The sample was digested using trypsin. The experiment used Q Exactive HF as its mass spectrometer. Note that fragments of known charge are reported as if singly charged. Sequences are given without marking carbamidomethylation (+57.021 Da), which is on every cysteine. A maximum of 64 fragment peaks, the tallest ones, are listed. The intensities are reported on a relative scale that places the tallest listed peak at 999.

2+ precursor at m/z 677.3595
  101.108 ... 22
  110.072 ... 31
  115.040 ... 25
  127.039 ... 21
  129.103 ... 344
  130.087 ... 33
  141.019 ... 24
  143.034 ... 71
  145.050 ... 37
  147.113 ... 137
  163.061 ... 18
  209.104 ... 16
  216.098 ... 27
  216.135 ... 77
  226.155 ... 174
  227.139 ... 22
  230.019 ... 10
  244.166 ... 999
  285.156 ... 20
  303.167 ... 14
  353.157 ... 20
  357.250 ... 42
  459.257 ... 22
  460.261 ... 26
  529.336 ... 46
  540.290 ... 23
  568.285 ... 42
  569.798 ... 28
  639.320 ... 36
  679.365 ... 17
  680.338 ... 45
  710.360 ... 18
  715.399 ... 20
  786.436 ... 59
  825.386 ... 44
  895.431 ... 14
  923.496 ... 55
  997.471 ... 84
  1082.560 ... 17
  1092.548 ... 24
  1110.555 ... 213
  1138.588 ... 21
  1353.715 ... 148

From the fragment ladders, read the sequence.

The precursor m/z of 677.3595 at charge 2+ translates to a neutral mass of 1352.704 Da.

Beginning at water plus a proton (19.018), read the y ions from the C-terminus:
y1 147.113: +128.095 = K
y2 244.166: +97.053 = P
y3 357.250: +113.084 = L/I
y5 529.336: +172.086 = possibly A + T (order not shown)
y? 715.399: +186.063 = possibly W, or A + D, or E + G (order not shown)
y? 786.436: +71.037 = A
y? 923.496: +137.060 = H
y? 1138.588: +215.092 = possibly N + T, or Q + S (order not shown)
Step from the final y ion to the whole peptide (MH+): 215.12 = possibly K + S (order not shown)

b ladder (N-terminus first), start = proton (1.007):
b2 216.135: +215.128 = possibly K + S (order not shown)
b3 303.167: +87.032 = S
b5 568.285: +265.118 = possibly H + Q (order not shown)
b6 639.320: +71.035 = A
b7 710.360: +71.040 = A
b8 825.386: +115.026 = D
b10 997.471: +172.085 = possibly A + T (order not shown)
b11 1110.555: +113.084 = L/I
From the final b ion to the full peptide (MH+, water subtracted): 225.15 = possibly K + P (order not shown)

The complement of y 923.496 lies 128.06 from b 303.167: Q

What the steps support is <215.128>SQHAAD<172.085>LPK; they leave the rest open. Mass does not tell L from I, so L stands for either.

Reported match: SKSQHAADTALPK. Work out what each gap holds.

215.128 Da is SK, whose residues add up to 215.127.
172.085 Da is TA, whose residues add up to 172.085.
Whole peptide: calculated 1352.705 Da, measured 1352.704.

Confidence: 99%
Peak labels: 147.113 y(1) +K, 244.166 y(2) +P, 357.250 y(3) +L, 529.336 y(5) +TA, 715.399 y(7) +AD, 786.436 y(8) +A, 923.496 y(9) +H, 1138.588 y(11) +SQ, 569.798 y(11)++, 216.135 b(2) +SK, 303.167 b(3) +S, 568.285 b(5) +QH, 639.320 b(6) +A, 710.360 b(7) +A, 825.386 b(8) +D, 997.471 b(10) +TA, 1110.555 b(11) +L, 129.103 y(1)-H2O, 130.087 y(1)-NH3, 226.155 y(2)-H2O, 227.139 y(2)-NH3, 285.156 b(3)-H2O, 1092.548 b(11)-H2O, 540.290 a(5), 1082.560 a(11), 1353.715 parent, 209.104 internal HA, 216.098 internal SQ, 353.157 internal SQH, 101.108 Imm-K, 110.072 Imm-H